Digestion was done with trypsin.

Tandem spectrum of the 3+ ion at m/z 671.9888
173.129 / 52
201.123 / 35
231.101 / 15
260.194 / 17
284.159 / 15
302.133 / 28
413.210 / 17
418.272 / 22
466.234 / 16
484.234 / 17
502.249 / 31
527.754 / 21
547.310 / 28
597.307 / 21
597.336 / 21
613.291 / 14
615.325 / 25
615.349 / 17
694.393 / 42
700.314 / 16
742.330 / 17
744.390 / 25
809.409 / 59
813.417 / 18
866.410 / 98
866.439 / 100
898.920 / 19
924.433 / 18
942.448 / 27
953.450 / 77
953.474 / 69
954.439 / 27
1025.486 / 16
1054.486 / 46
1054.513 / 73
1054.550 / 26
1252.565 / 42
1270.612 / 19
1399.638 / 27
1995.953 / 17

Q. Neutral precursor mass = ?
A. By the relation M = (m/z − 1.00728) × 3, M is 2012.945 Da.

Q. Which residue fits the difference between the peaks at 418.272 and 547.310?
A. Gap: 129.038 | Match: glutamate (E) | Residue mass: 129.043

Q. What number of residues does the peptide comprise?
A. It has 19 residues.

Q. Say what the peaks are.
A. 260.194 (y2 +LK) | 418.272 (y4 +SA) | 547.310 (y5 +E) | 809.409 (y7 +DF) | 866.439 (y8 +G) | 953.450 (y9 +S) | 1054.513 (y10 +T) | 527.754 (y10++) | 1399.638 (y13 +ESE) | 700.314 (y13++) | 201.123 (b2 +SL) | 502.249 (b5 +TEA) | 615.325 (b6 +I) | 744.390 (b7 +E) | 1252.565 (y12-H2O) | 898.920 (y17-NH3++) | 284.159 (b3-H2O) | 413.210 (b4-H2O) | 484.234 (b5-H2O) | 597.336 (b6-H2O) | 942.448 (b9-H2O) | 173.129 (a2) | 302.133 (internal TEA)

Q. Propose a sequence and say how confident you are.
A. SLTEAIESETSGDFESALK (99%)

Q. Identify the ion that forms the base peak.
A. m/z 866.439, ion y8, the last 8 residues (GDFESALK), charge 1+.

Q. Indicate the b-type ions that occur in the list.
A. b2, b5, b6 and b7.

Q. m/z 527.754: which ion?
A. m/z 527.754 represents y10++, namely the last 10 residues (TSGDFESALK), charge 2+.

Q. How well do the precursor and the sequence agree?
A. Calculation gives m/z 671.9881, hence an error of +1.0 ppm.